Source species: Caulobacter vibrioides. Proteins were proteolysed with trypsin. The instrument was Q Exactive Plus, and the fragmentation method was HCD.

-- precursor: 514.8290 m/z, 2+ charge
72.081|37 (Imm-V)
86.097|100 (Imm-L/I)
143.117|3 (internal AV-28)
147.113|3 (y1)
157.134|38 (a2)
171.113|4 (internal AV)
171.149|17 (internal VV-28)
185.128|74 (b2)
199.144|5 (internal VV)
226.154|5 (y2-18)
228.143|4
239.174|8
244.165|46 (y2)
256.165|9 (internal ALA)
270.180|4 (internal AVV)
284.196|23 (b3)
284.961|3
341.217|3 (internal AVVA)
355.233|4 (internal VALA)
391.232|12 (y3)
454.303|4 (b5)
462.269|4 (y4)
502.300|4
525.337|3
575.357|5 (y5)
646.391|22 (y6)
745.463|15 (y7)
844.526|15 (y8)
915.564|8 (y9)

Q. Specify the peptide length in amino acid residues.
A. Residues: 10.

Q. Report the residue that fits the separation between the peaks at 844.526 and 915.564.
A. For a gap of 71.038, the match is alanine (A), with residue mass 71.037.

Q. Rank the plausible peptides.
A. IAVVALAFPK, probability 0.99

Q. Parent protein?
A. Oxidoreductase (CCNA_01178, A0A0H3C6N8), residues 76 to 85.

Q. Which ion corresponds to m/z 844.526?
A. Peak at m/z 844.526, assigned y8: the last 8 residues (VVALAFPK), charge 1+.

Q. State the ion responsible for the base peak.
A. What appears at m/z 86.097 is Imm-L/I, namely the immonium ion of leucine or isoleucine.